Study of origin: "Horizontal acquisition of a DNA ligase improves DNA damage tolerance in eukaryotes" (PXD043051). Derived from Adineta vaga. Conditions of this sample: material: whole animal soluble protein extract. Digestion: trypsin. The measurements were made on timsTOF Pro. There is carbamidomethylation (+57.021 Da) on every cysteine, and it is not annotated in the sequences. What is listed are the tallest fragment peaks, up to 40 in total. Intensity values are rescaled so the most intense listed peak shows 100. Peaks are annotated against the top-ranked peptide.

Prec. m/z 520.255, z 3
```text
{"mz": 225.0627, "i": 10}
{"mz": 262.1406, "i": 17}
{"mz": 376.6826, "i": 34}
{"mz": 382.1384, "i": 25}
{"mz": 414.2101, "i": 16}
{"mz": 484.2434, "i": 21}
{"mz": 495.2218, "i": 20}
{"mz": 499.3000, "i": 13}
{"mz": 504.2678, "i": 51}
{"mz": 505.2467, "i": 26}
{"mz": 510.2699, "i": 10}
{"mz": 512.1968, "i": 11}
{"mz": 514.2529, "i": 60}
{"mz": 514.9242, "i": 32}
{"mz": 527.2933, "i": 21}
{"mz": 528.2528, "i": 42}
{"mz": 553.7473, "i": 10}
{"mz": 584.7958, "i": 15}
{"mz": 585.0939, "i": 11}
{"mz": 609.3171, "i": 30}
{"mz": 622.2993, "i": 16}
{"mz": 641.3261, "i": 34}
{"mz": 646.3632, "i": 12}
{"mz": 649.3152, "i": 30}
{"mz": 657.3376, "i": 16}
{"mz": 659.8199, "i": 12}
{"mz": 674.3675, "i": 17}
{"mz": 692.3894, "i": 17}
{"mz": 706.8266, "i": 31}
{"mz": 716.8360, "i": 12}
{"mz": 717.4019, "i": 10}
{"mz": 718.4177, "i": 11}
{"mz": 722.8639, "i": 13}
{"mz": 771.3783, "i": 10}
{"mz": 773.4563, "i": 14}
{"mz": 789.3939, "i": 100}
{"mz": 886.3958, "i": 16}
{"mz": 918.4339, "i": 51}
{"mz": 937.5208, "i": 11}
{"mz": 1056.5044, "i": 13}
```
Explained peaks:
- y2 +DK, 262.1406
- y4 +IE, 504.2678
- y5 +H, 641.3261
- b3 +QRE, 414.2101
- b4 +L, 527.2933
- b5 +F, 674.3675
- b6 +D, 789.3939
- b7 +E, 918.4339
- b8(2+) +H, 528.2528
- b9(2+) +I, 584.7958
- b10(2+) +E, 649.3152
- b11(2+) +D, 706.8266
- y6-H2O(2+), 376.6826
- b4-NH3, 510.2699
- b5-NH3, 657.3376
- b6-H2O, 771.3783
- a4, 499.3000
- precursor-H2O(3+), 514.2529
- int(DEH), 382.1384
- int(DEHI), 495.2218
ID: QRELFDEHIEDK 0.99
Calculated mass: 1557.7423 Da; Intensity explained: 66%; Measured neutral mass: 1557.743 Da; Residues whose order the peaks leave open: Q1-E3